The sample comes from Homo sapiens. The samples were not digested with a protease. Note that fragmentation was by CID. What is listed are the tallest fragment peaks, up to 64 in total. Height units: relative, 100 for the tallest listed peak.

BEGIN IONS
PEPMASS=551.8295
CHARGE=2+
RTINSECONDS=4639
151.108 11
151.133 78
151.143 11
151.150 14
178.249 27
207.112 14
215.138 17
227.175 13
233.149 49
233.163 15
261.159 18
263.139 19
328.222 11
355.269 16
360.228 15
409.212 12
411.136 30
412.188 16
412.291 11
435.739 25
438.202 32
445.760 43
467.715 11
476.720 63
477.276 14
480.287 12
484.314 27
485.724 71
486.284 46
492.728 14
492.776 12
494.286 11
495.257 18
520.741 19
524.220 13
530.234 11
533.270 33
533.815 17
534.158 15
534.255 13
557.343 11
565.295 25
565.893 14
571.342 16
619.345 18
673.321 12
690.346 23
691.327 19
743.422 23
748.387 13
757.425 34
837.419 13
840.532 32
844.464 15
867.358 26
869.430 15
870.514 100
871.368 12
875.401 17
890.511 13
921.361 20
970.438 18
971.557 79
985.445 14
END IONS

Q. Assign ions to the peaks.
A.
- y2, 233.149
- y5, 619.345
- y6, 748.387
- b3, 355.269
- b4, 484.314
- b5, 571.342
- b6, 757.425
- b7, 870.514
- b8, 971.557
- b8^2+, 486.284
- y2-H2O, 215.138
- y3-H2O, 328.222
- b8-H2O^2+, 477.276

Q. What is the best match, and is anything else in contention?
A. KLLESWLTL, 99%

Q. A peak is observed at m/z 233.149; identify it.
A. The peak at m/z 233.149 is y2: the last 2 residues (TL), charge 1+.